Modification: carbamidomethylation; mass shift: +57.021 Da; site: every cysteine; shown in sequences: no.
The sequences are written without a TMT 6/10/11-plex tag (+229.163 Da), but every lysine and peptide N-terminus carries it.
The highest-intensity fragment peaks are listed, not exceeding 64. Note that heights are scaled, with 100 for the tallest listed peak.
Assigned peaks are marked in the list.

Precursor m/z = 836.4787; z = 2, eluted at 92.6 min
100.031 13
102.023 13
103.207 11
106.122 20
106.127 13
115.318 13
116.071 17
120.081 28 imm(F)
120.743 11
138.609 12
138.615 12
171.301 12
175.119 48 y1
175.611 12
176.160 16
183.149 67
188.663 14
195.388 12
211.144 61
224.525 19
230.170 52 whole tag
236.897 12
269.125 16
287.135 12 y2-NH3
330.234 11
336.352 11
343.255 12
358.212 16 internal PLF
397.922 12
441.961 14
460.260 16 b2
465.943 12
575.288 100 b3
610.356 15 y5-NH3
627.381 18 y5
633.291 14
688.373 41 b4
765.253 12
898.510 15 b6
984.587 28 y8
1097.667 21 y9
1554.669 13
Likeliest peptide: TEDLPLFPILER
P(correct): 99%
Close rivals: none close
Mods: only the fixed ones | Elemental formula: C75[13C]4H127N16[15N]O22 | Calculated monoisotopic mass: 1670.9446 Da | Error: -1.1 ppm | Explained intensity: 46% | Protein match: ATP-dependent RNA helicase (cg9143, Q6NQY9) | Location: 667-678 | Organism: Drosophila melanogaster | Neutral mass: 1670.943 Da | Order taken from the database: T1-E2, P5-L6, P8-E11

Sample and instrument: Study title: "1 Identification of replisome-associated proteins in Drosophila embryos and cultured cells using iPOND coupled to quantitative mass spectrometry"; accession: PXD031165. The sample was obtained from Drosophila melanogaster. The sample: material: whole embryos; time: 3-5 h after egg laying (post-MZT); extract: iPOND streptavidin pull-down of EdU-labelled nascent chromatin; multiplexed conditions: EdU pulse and thymidine chase replicates. Enzyme: trypsin. Tandem mass spectra were obtained by HCD.